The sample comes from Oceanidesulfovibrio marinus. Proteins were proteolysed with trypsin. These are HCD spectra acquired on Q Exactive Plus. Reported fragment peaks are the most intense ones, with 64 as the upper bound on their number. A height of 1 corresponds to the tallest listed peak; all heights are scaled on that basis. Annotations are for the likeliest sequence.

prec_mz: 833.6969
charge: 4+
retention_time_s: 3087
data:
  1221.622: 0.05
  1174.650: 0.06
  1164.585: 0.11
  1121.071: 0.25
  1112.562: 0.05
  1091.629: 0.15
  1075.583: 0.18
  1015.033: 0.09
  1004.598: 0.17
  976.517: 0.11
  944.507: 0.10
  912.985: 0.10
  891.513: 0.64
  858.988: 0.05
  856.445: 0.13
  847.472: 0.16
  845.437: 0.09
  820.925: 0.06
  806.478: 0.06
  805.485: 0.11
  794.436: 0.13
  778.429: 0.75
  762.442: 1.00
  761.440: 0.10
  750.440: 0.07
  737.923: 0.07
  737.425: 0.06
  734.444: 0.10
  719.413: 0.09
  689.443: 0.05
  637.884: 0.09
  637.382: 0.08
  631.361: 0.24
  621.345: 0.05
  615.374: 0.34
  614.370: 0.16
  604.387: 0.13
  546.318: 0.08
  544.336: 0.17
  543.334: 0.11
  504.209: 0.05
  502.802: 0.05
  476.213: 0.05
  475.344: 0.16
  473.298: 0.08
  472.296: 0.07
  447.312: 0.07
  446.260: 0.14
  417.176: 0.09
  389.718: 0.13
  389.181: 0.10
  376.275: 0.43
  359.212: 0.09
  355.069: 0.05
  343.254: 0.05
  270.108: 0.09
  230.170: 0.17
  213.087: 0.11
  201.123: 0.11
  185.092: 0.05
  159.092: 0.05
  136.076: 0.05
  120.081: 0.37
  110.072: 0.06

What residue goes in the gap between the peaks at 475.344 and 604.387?
Between the peaks lies a gap of 129.043, matching glutamate (E), for which the residue mass is 129.043.

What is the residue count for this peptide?
28 residues long.

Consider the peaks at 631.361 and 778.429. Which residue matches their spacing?
Peak-to-peak difference 147.068; matches phenylalanine (F), residue mass 147.068.

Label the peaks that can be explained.
376.275 -> y1 +K[TMT6plex]; 475.344 -> y2 +V; 604.387 -> y3 +E; 719.413 -> y4 +D; 847.472 -> y6 +GA; 976.517 -> y7 +E; 1075.583 -> y8 +V; 1174.650 -> y9 +V; 820.925 -> y13^2; 856.445 -> y14^2 +A; 912.985 -> y15^2 +I; 1015.033 -> y17^2 +GF; 1121.071 -> y19^2 +PD; 1164.585 -> y20^2 +S; 631.361 -> b5; 778.429 -> b6 +F; 891.513 -> b7 +I; 1004.598 -> b8 +I; 1091.629 -> b9 +S; 1112.562 -> y19-17^2; 750.440 -> a6; 185.092 -> int. SP; 201.123 -> int. IS; 213.087 -> int. PD; 270.108 -> int. PDG; 417.176 -> int. PDGF; 110.072 -> immonium H; 120.081 -> immonium F; 230.170 -> cleaved tag

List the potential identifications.
[TMT6plex]-SLGSGFIISPDGFIATNNHVVEGADEVK[TMT6plex]
Est. probability: 98%

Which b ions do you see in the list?
b5, b6, b7, b8 and b9.

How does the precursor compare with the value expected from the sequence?
Calculated m/z: 833.6948; error: +2.5 ppm.

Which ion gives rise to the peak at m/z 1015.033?
Ion y17^2 is the peak at m/z 1015.033: the last 17 residues (GFIATNNHVVEGADEVK), charge 2+.